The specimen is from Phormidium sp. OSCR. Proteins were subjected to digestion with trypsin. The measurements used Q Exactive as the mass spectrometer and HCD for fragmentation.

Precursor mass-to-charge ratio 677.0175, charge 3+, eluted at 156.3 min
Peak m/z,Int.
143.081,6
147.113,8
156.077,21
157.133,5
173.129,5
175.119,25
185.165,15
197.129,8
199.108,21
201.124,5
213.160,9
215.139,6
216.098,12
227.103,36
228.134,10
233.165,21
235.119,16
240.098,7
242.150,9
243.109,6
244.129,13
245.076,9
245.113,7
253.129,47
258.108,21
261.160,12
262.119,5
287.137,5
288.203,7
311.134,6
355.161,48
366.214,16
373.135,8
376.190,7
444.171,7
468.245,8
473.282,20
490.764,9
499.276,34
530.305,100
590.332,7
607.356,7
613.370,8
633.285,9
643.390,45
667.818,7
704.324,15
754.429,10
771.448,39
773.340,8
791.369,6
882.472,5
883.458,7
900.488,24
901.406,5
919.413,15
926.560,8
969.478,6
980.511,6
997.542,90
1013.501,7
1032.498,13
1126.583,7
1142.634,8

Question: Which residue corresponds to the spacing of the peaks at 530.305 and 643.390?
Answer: The gap comes to 113.085. The residue that fits is leucine or isoleucine (L/I), residue mass 113.084.

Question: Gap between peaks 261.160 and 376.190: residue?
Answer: Measured gap 115.030 versus residue mass 115.027: a match to aspartate (D).

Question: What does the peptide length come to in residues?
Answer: 18 amino acid residues.

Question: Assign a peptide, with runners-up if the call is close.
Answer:
#1 FLDEQASQLPEQLGGQIR 99%

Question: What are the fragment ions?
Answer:
530.305 y5+
997.542 y9+
355.161 int(PEQ)
643.390 y6+
771.448 y7+
227.103 int(PE)
499.276 y9++
175.119 y1+
900.488 y8+
233.165 a2+
199.108 int(PE-CO)
258.108 int(EQ)
473.282 y4+
704.324 b6+
919.413 b8+
1032.498 b9+
216.098 int(SQ)
261.160 b2+
754.429 y7-NH3+
228.134 int(LGG)
245.076 int(DE)
242.150 int(QL)
633.285 b5+
490.764 y9-NH3++
468.245 int(QLPE)
773.340 b7-H2O+
373.135 int(DEQ)
376.190 b3+
883.458 y8-NH3+
444.171 int(DEQA)
288.203 y2+
240.098 int(EQ-H2O)
980.511 y9-NH3+
243.109 int(GGQ)
901.406 b8-H2O+
882.472 y8-H2O+
287.137 int(QAS)

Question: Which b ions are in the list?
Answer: b2, b3, b5, b6, b8 and b9.

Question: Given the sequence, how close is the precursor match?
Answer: The calculated m/z equals 677.0165; accordingly, the error equals +1.5 ppm.